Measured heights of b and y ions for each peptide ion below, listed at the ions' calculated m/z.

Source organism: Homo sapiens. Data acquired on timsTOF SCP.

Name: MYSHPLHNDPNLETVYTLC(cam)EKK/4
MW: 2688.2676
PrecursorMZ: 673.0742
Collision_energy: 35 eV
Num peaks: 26
275.208 62 y2
295.111 36 b2
382.143 42 b3
404.250 35 y3
433.703 49 b7 2+
471.242 84 y7 2+
519.202 29 b4
520.776 51 y8 2+
548.237 100 b9 2+
564.281 53 y4
596.764 100 b10 2+
616.255 35 b5
653.785 49 b11 2+
677.365 21 y5
710.327 78 b12 2+
729.339 48 b6
749.385 38 y12 2+
774.849 68 b13 2+
778.413 34 y6
825.372 40 b14 2+
866.398 18 b7
941.476 9 y7
980.441 8 b8
1040.545 46 y8
1095.468 29 b9
1141.592 18 y9

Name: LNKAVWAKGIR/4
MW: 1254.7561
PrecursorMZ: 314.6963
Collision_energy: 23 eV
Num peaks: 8
345.224 40 y3
365.722 100 y6 2+
427.266 48 b4
456.277 61 b8 2+
473.319 40 y4
544.357 52 y5
730.436 15 y6
829.504 24 y7

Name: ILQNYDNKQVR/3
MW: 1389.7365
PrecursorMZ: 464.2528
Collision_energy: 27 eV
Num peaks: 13
265.674 58 y4 2+
274.187 36 y2
380.209 46 y6 2+
402.246 92 y3
461.741 45 y7 2+
518.762 100 y8 2+
530.341 26 y4
582.791 42 y9 2+
639.333 49 y10 2+
644.384 42 y5
759.411 34 y6
922.474 18 y7
1036.517 29 y8

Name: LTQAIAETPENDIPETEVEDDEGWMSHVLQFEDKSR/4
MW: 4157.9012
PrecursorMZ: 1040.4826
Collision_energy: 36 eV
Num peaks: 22
343.198 37 b3
390.246 52 y3
391.196 30 y6 2+
414.235 58 b4
505.273 58 y4
527.319 95 b5
598.356 54 b6
634.315 35 y5
727.398 100 b7
738.867 41 y12 2+
781.384 51 y6
828.446 53 b8
909.442 16 y7
925.499 38 b9
982.452 50 y16 2+
1022.527 30 y8
1039.965 50 y17 2+
1054.542 41 b10
1104.487 45 y18 2+
1154.021 32 y19 2+
1218.542 45 y20 2+
1283.611 18 b12

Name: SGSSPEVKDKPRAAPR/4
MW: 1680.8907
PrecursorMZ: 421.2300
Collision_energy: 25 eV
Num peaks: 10
272.172 26 y2
343.209 24 y3
398.251 44 y7 2+
455.764 26 y8 2+
519.812 56 y9 2+
569.346 60 y10 2+
570.347 45 y5
633.867 57 y11 2+
667.400 14 y6
682.394 100 y12 2+

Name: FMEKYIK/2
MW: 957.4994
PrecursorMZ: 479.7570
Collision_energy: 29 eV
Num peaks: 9
260.197 73 y2
279.116 21 b2
408.159 56 b3
423.260 82 y3
536.254 90 b4
551.355 41 y4
680.398 100 y5
699.317 46 b5
811.438 30 y6

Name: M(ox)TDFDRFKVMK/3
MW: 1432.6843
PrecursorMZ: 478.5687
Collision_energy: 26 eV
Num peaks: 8
278.153 69 y2
377.222 69 y3
462.260 99 y7 2+
535.794 81 y8 2+
593.308 100 y9 2+
643.832 83 y10 2+
644.297 26 b10 2+
808.486 74 y6

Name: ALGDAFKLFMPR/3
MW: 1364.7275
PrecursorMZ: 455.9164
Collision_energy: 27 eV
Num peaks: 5
272.172 100 y2
403.212 35 y3
550.281 46 y4
663.365 23 y5
938.528 33 y7

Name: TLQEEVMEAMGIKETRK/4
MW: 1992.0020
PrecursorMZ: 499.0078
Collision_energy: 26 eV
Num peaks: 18
331.203 40 y5 2+
343.198 19 b3
387.745 39 y6 2+
404.262 57 y3
416.256 52 y7 2+
472.240 40 b4
481.776 28 y8 2+
517.295 100 y9 2+
533.304 13 y4
581.816 64 y10 2+
601.283 58 b5
647.336 29 y11 2+
661.399 41 y5
700.351 26 b6
761.392 4 y13 2+
774.483 28 y6
831.505 23 y7
962.545 36 y8

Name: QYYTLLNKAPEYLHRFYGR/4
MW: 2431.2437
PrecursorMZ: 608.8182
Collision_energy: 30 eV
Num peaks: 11
418.220 29 y6 2+
455.193 73 b3
542.272 61 y4
556.240 60 b4
620.815 50 y9 2+
669.324 36 b5
669.341 100 y10 2+
704.860 74 y11 2+
768.907 47 y12 2+
825.929 59 y13 2+
939.013 40 y15 2+

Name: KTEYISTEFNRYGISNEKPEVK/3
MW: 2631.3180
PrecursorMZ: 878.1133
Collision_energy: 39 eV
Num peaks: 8
359.193 73 b3
472.277 57 y4
522.256 97 b4
600.372 58 y5
632.333 62 y11 2+
635.340 57 b5
930.489 58 y8
999.500 100 y17 2+

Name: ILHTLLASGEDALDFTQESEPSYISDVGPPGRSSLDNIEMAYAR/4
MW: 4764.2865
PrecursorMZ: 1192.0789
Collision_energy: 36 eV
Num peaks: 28
409.219 19 y3
465.282 54 b4
480.257 7 y4
518.295 59 b10 2+
575.809 39 b11 2+
578.366 82 b5
611.327 33 b12 2+
667.869 100 b13 2+
691.450 42 b6
725.383 72 b14 2+
740.340 7 y6
762.487 45 b7
798.917 50 b15 2+
840.412 24 y15 2+
849.441 31 b16 2+
849.519 33 b8
888.939 54 y16 2+
917.449 39 y17 2+
966.983 58 y18 2+
967.467 59 y8
977.991 40 b18 2+
1024.497 31 y19 2+
1035.583 8 b10
1068.013 47 y20 2+
1082.494 43 y9
1086.029 37 b20 2+
1134.555 46 b21 2+
1298.129 61 y24 2+